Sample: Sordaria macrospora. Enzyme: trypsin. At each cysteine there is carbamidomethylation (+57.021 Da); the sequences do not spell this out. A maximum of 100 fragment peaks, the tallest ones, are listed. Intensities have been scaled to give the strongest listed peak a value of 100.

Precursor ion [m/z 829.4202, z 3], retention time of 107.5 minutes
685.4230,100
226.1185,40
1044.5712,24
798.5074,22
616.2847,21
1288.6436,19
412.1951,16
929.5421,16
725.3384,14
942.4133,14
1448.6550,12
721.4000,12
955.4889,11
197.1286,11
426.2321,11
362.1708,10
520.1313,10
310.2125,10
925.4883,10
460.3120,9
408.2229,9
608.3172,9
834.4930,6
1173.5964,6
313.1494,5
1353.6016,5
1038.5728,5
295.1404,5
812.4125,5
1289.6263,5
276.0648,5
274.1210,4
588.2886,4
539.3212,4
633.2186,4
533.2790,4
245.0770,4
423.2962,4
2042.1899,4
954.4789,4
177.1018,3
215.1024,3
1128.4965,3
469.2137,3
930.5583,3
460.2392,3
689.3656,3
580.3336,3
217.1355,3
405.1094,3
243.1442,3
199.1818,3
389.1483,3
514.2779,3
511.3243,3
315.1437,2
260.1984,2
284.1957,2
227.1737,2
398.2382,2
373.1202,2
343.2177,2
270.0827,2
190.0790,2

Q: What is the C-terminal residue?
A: That is lysine (K).

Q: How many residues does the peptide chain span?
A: Residues: 21.

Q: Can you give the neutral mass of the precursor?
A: Mass (neutral) 2485.239 Da, computed as (m/z − 1.00728) × 3.

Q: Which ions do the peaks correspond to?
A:
260.1984 y2 +IK
460.3120 y4 +SL
685.4230 y6 +PQ
343.2177 y6²⁺
798.5074 y7 +L
929.5421 y8 +M
1044.5712 y9 +D
1288.6436 y11 +DE
1448.6550 y12 +C
616.2847 b5
812.4125 b7 +PV
925.4883 b8 +I
1038.5728 b9 +I
514.2779 y9-NH3²⁺
412.1951 b4-H2O
177.1018 a2
588.2886 a5
197.1286 int. PV
199.1818 int. II-CO
226.1185 int. PQ
227.1737 int. II
245.0770 int. DE
274.1210 int. IC
276.0648 int. CD
295.1404 int. PQS-H2O
310.2125 int. PVI
313.1494 int. PQS
315.1437 int. QW
389.1483 int. ICD
405.1094 int. CDE
423.2962 int. PVII
426.2321 int. LPQS
520.1313 int. CDED
539.3212 int. PQSLI
608.3172 int. PQWPV
721.4000 int. PQWPVI

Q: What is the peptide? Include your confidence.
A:
1. GFPQWPVIICDEDMLPQSLIK, near certain

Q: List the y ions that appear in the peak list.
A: y2, y4, y6, y7, y8, y9, y11 and y12.

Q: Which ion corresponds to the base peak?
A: m/z 685.4230 = y6; the last 6 residues (PQSLIK), charge 1+.